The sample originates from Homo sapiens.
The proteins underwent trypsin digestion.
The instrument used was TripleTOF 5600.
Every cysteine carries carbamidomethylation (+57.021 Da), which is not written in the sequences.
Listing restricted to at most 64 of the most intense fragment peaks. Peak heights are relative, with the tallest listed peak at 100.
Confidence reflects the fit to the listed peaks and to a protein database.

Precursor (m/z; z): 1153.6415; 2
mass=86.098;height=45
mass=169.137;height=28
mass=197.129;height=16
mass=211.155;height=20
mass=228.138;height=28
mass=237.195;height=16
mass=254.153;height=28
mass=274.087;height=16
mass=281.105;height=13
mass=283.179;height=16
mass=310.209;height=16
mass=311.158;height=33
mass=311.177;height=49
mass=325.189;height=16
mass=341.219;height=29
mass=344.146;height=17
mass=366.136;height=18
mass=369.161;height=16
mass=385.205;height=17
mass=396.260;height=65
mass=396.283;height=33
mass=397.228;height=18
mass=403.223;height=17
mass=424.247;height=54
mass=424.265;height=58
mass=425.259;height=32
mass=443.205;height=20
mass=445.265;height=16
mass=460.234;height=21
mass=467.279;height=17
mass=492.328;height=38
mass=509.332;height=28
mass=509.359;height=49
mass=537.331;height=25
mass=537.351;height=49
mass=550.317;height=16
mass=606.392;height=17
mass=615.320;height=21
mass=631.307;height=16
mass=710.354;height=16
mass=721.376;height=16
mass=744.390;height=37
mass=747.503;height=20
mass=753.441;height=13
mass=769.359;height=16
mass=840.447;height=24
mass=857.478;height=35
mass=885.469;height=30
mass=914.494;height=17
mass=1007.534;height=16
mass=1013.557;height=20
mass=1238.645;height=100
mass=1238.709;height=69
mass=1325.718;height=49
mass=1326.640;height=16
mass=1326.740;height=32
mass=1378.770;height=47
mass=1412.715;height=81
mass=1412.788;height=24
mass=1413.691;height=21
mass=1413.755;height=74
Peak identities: imm L/I 86.10; a2 169.14; b2 197.13; int. GGL 228.14; b3 254.15; a4 283.18; b4 311.18; int. GGLL 341.22; a5 396.26; b5 424.27; y6-NH3 443.21; y6 460.23; b6 537.33; y10 744.39; y11-NH3 840.45; y11 857.48; y21^2+ 885.47; y13 1013.56; y16 1238.65; y17 1325.72; y18 1412.72
Putative peptide: PVGGLLPLFSSPAGGVLGGGLGGGGGR
Conf.: probable, 90%
Competing matches: none found
Monoisotopic mass: 2305.2543 Da; Precursor error: +6.1 ppm; Intensity explained: 44%; Source protein: Mannosyl-oligosaccharide 1,2-alpha-mannosidase IA (MAN1A1, P33908); Protein positions: 2-28; Organism: Homo sapiens; Neutral mass: 2305.268 Da